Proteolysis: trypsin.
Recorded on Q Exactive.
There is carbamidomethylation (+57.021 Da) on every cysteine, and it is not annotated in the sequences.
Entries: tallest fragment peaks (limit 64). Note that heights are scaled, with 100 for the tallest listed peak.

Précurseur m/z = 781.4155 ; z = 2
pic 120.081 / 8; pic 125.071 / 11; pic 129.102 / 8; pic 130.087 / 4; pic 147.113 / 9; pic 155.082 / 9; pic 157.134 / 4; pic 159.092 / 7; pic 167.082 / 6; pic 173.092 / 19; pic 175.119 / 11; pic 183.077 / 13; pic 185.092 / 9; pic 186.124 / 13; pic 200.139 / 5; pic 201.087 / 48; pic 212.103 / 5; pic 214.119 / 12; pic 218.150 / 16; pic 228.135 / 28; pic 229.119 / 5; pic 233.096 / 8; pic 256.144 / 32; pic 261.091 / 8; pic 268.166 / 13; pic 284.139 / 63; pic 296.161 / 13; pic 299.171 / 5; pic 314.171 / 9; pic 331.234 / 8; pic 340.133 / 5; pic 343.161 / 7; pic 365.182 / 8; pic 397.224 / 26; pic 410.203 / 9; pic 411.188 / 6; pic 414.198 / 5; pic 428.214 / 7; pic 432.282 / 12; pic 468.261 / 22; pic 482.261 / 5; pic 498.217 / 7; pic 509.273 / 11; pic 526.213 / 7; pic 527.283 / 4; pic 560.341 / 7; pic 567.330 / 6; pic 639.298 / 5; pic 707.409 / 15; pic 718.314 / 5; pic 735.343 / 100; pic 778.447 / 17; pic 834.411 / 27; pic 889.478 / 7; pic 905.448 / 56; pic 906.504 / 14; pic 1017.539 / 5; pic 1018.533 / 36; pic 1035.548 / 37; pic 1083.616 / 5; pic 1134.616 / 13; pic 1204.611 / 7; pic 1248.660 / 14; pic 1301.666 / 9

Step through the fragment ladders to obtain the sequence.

A neutral mass of 1560.816 Da follows from the precursor at m/z 781.4155 with charge 2+.

The y series is read from the C-terminus and starts from water plus a proton (19.018):
y1 147.113: +128.095 = K
y2 218.150: +71.037 = A
y3 331.234: +113.084 = L/I
y4 432.282: +101.048 = T
y5 560.341: +128.059 = Q
y6 707.409: +147.068 = F
y7 778.447: +71.038 = A
y8 906.504: +128.057 = Q
y9 1035.548: +129.044 = E
y10 1134.616: +99.068 = V
y11 1248.660: +114.044 = N
Going from the last y ion to the whole peptide (MH+): 313.16 = residues left unassigned

b ladder, read from the N-terminal end, beginning with a proton (1.007):
b2 201.087: +200.080 = a gap that fits A + E (order open)
b3 314.171: +113.084 = L/I
b4 428.214: +114.043 = N
b5 527.283: +99.069 = V

Together the steps give <200.080>LNVEQAFQTLAK, with each open stretch written as its mass. L = Leu or Ile.

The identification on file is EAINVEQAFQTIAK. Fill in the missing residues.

EA accounts for the 200.080 gap (calc. 200.080).
Its calculated mass is 1560.815 Da, and the precursor gives 1560.816.

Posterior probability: 0.99
Assigned peaks: 147.113 [y1]; 218.150 [y2]; 331.234 [y3]; 432.282 [y4]; 560.341 [y5]; 707.409 [y6]; 778.447 [y7]; 906.504 [y8]; 1035.548 [y9]; 1134.616 [y10]; 1248.660 [y11]; 201.087 [b2]; 314.171 [b3]; 428.214 [b4]; 527.283 [b5]; 129.102 [y1-H2O]; 130.087 [y1-NH3]; 200.139 [y2-H2O]; 889.478 [y8-NH3]; 1017.539 [y9-H2O]; 183.077 [b2-H2O]; 296.161 [b3-H2O]; 410.203 [b4-H2O]; 411.188 [b4-NH3]; 509.273 [b5-H2O]; 639.298 [b6-NH3]; 173.092 [a2]; 299.171 [AIN internal]; 343.161 [NVE internal]; 120.081 [imm. F]
Probable co-eluting peptide: EMPWLAVPYGNER [z=2] - 175.119 [y1]; 261.091 [b2]; 735.343 [y6]; 834.411 [y7]; 905.448 [y8]; 1018.533 [y9]; 1204.611 [y10]; 1301.666 [y11]